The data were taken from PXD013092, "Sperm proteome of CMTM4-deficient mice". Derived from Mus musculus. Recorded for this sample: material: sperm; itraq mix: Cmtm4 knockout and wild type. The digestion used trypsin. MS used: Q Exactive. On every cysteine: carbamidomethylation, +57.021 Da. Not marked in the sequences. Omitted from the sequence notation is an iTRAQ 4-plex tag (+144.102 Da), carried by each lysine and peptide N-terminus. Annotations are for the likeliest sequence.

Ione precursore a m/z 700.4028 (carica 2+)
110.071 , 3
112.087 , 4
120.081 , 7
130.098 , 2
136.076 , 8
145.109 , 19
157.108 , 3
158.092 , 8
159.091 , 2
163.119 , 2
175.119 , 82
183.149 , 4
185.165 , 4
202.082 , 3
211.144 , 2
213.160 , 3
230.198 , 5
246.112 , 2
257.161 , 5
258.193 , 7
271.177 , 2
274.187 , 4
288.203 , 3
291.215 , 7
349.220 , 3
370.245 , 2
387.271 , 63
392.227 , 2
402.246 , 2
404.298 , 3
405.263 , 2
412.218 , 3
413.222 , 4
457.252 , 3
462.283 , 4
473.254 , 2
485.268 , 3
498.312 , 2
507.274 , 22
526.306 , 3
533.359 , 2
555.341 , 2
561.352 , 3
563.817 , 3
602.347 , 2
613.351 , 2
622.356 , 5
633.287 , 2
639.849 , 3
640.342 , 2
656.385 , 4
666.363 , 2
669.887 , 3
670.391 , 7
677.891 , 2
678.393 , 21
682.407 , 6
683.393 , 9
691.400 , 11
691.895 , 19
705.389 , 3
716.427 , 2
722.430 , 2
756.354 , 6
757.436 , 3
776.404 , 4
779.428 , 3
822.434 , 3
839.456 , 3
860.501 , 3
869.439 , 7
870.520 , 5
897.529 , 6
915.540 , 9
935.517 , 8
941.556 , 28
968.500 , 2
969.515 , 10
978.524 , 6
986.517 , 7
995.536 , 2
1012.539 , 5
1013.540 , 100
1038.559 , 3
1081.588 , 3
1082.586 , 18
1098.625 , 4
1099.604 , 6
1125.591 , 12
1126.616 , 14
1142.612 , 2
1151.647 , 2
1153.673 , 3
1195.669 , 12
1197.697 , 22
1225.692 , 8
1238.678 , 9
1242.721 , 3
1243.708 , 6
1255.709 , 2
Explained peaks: {"y1": 175.119, "y2": 274.187, "y3": 387.271, "y7": 839.456, "y10": 1142.612, "b1": 258.193, "b2": 405.263, "b3": 462.283, "b4": 561.352, "b8": 1013.540, "b9": 1126.616, "b10": 1225.692, "y1-H2O": 157.108, "y1-NH3": 158.092, "y2-NH3": 257.161, "y3-NH3": 370.245, "y7-NH3": 822.434, "y9-NH3": 978.524, "y10-NH3": 1125.591, "a1": 230.198, "a4": 533.359, "a9": 1098.625, "a10": 1197.697, "parent-H2O++": 691.400, "parent-NH3++": 691.895, "internal IV-CO": 185.165, "internal IV": 213.160, "immonium R-NH3": 112.087, "immonium F": 120.081, "cleaved tag": 145.109}
Best match: IFGVTTLDIVR + a sodium ion in place of a proton (+21.982 Da) (site open) (prob. 0.90)
From protein: Malate dehydrogenase, mitochondrial (Mdh2, P08249)
Taxon: Mus musculus